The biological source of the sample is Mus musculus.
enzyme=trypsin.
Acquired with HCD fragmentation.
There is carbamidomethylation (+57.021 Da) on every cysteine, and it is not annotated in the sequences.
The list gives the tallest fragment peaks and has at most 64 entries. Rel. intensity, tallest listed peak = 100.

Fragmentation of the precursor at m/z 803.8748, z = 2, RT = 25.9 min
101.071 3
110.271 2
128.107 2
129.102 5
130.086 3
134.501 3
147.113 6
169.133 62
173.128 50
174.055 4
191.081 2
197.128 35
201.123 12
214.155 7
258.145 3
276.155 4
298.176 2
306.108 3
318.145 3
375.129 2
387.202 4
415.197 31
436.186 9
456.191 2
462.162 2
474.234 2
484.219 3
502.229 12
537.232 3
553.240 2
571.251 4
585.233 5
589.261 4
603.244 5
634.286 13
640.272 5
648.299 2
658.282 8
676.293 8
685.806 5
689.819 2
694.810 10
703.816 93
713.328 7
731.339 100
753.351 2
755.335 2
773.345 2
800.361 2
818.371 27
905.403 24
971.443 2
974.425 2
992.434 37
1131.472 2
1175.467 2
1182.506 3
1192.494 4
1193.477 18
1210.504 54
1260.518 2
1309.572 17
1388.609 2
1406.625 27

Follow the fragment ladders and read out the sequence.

A neutral mass of 1605.735 Da follows from the precursor at m/z 803.8748 with charge 2+.

From a start of water plus a proton (19.018), the y ions read from the C-terminal end:
y1 147.113: +128.095 = K
y2 276.155: +129.042 = E
y3 436.186: +160.031 = C(+57.02)
y4 537.232: +101.046 = T
y5 634.286: +97.054 = P
y6 731.339: +97.053 = P
y7 818.371: +87.032 = S
y8 905.403: +87.032 = S
y9 992.434: +87.031 = S
y ion 1210.504: +218.070 = a gap consistent with A + M(+15.99), or M + S
y ion 1309.572: +99.068 = V
y ion 1406.625: +97.053 = P
Remaining mass between the last y ion and MH+: 200.12 = a gap consistent with L/I + S, or T + V

b ions, from the N-terminus, starting at a proton (1.007):
b2 201.123: +200.116 = a gap consistent with L/I + S, or T + V
b3 298.176: +97.053 = P

The steps fix [gap 200.116]PV[gap 218.070]SSSPPTCEK, where a mass stands for residues that they leave open.

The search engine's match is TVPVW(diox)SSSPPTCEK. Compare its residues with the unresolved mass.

TV weighs 200.116, for the gap of 200.116.
W(diox) weighs 218.069, for the gap of 218.070.
Its calculated mass is 1605.734 Da, and the precursor gives 1605.735.

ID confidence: 90%
Ions assigned:
y1-H2O: 129.10
y1-NH3: 130.09
y1: 147.11
internal-VP-CO: 169.13
a2: 173.13
internal-VP: 197.13
b2: 201.12
y2-H2O: 258.15
y2: 276.16
b3: 298.18
internal-W(diox)S: 306.11
internal-VW(diox): 318.15
internal-PVW(diox): 415.20
y3: 436.19
internal-PPTC: 456.19
internal-PVW(diox)S: 502.23
y4: 537.23
internal-PPTCE: 585.23
internal-PVW(diox)SS: 589.26
y5: 634.29
internal-PVW(diox)SSS: 676.29
y12-H2O++: 694.81
y12++: 703.82
y6-H2O: 713.33
y6: 731.34
y13++: 753.35
y7-H2O: 800.36
y7: 818.37
y8: 905.40
y9-H2O: 974.43
y9: 992.43
y10-H2O: 1192.49
y10-NH3: 1193.48
y10: 1210.50
y11: 1309.57
y12-H2O: 1388.61
y12: 1406.63